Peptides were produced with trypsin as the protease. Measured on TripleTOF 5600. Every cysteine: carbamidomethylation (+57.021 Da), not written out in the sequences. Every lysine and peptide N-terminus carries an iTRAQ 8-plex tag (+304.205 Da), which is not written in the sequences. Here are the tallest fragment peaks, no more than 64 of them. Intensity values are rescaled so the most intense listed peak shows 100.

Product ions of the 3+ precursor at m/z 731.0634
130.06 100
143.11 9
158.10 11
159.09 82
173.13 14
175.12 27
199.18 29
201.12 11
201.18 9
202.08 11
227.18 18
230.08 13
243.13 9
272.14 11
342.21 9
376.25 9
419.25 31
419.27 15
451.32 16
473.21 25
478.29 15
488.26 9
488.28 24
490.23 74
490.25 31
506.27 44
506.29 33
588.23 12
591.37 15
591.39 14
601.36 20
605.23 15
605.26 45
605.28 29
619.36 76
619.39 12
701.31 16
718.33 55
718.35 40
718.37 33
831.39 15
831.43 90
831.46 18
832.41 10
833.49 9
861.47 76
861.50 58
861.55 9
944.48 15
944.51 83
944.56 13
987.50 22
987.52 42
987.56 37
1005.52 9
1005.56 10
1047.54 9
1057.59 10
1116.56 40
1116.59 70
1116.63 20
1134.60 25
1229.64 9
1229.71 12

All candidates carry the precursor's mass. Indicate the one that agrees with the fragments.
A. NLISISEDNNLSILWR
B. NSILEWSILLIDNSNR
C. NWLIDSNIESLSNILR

B, i.e. NSILEWSILLIDNSNR. Looking at matched b and y ions, we get 1 for A, 11 for B and 1 for C.

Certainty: 99%
Annotated peaks: 175.12 y1 | 490.23 y4 | 605.26 y5 | 718.35 y6 | 831.43 y7 | 944.51 y8 | 1057.59 y9 | 506.29 b2 | 619.36 b3 | 861.50 b5 | 1134.60 b7 | 158.10 y1-NH3 | 272.14 y2-NH3 | 473.21 y4-NH3 | 588.23 y5-NH3 | 701.31 y6-NH3 | 488.28 b2-H2O | 601.36 b3-H2O | 1116.59 b7-H2O | 1229.71 b8-H2O | 478.29 a2 | 591.37 a3 | 201.12 int SI | 202.08 int NS | 230.08 int DN | 243.13 int LE | 159.09 imm(W)